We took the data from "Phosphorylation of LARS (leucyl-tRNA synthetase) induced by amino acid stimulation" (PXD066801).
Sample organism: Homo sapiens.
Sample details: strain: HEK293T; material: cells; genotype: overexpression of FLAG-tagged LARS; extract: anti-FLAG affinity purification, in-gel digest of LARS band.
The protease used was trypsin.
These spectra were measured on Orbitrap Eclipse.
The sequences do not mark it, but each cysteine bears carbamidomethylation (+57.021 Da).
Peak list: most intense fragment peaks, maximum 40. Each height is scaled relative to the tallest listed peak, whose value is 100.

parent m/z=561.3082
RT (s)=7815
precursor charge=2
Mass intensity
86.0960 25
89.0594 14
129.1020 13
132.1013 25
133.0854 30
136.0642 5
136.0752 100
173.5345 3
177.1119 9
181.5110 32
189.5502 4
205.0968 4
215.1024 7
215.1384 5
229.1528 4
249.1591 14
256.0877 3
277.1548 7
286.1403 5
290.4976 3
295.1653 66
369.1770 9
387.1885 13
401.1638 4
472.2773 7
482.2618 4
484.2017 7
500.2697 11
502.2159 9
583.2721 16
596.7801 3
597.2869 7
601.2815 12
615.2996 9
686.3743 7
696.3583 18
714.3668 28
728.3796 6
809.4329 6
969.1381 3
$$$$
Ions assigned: 136.0752 is imm Y; 295.1653 is y2; 714.3668 is b7; 86.0960 is imm L/I; 132.1013 is y1; 696.3583 is b7-H2O; 583.2721 is b6-H2O; 387.1885 is int(IGDT); 601.2815 is b6; 215.1024 is b2; 686.3743 is a7; 277.1548 is y2-H2O; 809.4329 is b8-H2O; 215.1384 is int(TI); 286.1403 is int(DIG); 401.1638 is int(DIGD)
Best match: VDIGDTIIYL
ID confidence: 0.99
Mods: none; Explained intensity: 61%; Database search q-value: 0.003; Taxon: Homo sapiens; Observed mass: 1120.602 Da; Specificity: one end was not made by the enzyme